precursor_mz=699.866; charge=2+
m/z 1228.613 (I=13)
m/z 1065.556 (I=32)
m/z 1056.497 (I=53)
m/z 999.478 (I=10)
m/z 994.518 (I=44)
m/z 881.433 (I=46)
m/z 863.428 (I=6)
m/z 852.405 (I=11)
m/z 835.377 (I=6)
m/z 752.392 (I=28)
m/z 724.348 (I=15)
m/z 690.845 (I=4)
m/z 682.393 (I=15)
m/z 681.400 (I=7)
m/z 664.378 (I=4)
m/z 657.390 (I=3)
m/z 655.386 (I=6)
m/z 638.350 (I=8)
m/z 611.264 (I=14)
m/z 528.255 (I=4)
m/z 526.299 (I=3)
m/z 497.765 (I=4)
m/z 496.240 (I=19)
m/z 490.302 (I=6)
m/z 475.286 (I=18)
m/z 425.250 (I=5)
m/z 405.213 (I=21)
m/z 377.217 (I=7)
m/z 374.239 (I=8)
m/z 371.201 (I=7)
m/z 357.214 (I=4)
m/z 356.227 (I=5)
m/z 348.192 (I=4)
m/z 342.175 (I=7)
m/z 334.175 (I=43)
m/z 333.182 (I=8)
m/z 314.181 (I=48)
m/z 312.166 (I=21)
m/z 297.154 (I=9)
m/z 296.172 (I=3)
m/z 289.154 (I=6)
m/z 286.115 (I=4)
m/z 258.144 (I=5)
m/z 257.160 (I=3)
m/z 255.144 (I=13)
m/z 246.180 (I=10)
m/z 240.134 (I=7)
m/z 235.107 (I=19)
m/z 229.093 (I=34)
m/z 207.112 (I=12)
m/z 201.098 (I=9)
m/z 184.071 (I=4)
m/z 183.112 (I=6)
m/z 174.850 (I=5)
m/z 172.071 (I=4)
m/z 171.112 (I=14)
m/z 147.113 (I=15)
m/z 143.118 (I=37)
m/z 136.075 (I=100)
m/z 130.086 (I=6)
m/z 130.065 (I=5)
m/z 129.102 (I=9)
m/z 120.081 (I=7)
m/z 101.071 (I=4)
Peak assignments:
m/z 147.113: y1 +K
m/z 246.180: y2 +V
m/z 374.239: y3 +Q
m/z 475.286: y4 +T
m/z 638.350: y5 +Y
m/z 752.392: y6 +N
m/z 881.433: y7 +E
m/z 994.518: y8 +L
m/z 497.765: y8^2+
m/z 1065.556: y9 +A
m/z 1228.613: y10 +Y
m/z 171.112: b2 +GI
m/z 334.175: b3 +Y
m/z 405.213: b4 +A
m/z 129.102: y1-H2O
m/z 130.086: y1-NH3
m/z 356.227: y3-H2O
m/z 357.214: y3-NH3
m/z 863.428: y7-H2O
m/z 143.118: a2
m/z 377.217: a4
m/z 207.112: int. YA-CO
m/z 235.107: int. YA
m/z 348.192: int. IYA
m/z 101.071: Imm-Q
m/z 136.075: Imm-Y
Best hit: GIYALENYTQVK (almost certain, 99%)
Modified residues: none
Elemental formula: C64H99N15O20
Theoretical neutral mass: 1397.7191 Da
From protein: Aldehyde dehydrogenase domain-containing protein (AXG93_3825s1230, A0A176W9A7)
Protein positions: 531-542
Taxon: Marchantia polymorpha
Order not fixed by the main ion series: G1-I2

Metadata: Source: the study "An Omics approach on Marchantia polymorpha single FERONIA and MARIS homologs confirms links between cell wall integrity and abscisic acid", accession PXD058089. The sample comes from Marchantia polymorpha. Conditions of this sample: run type: fraction series; material: thallus with rhizoids; pooled conditions: Tak-1, Tak-2, Mpfer-1, Mpmri-1; extract: strong cation exchange fractionation; fraction: SCX fraction 7. Protease for the digest: trypsin. MS instrument: Q Exactive Plus | fragmentation: HCD.